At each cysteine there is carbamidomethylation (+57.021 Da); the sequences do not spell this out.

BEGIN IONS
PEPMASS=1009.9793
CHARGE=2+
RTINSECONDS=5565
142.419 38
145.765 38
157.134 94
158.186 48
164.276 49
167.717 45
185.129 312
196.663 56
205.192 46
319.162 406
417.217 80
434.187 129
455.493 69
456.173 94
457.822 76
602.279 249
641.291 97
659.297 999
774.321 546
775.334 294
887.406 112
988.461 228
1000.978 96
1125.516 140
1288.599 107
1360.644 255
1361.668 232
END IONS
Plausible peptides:
1. ALMTNLSYHTLN[Deamidated]GPADGDK: secure, 99%
Mass error: +1.3 ppm | Share of listed intensity explained: 80% | Bond coverage: 11 of 18 | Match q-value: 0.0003 | Protein match: Porin (Bd0459, Q6MQK7) | Protein's organism: Bdellovibrio bacteriovorus | Precursor neutral mass: 2017.944 Da | Order taken from the database: A1-L2, M3-T4, N5-S7, P14-A15, G17-K19
Peak identities: a2+ (157.13), b2+ (185.13), y3+ (319.16), b4+ (417.22), y4+ (434.19), int(PADGD) (456.17), y6+ (602.28), y7-H2O+ (641.29), y7+ (659.30), y8+ (774.32), y9+ (887.41), y10+ (988.46), prec-H2O++ (1000.98), y11+ (1125.52), y12+ (1288.60), b12+ (1360.64)

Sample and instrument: Recorded for this sample: organism: Bdellovibrio bacteriovorus; material: cells; extract: whole cell extract; method: Q Exactive, HCD, 120 min gradient. Protease for the digest: trypsin. How were the ions fragmented? By HCD.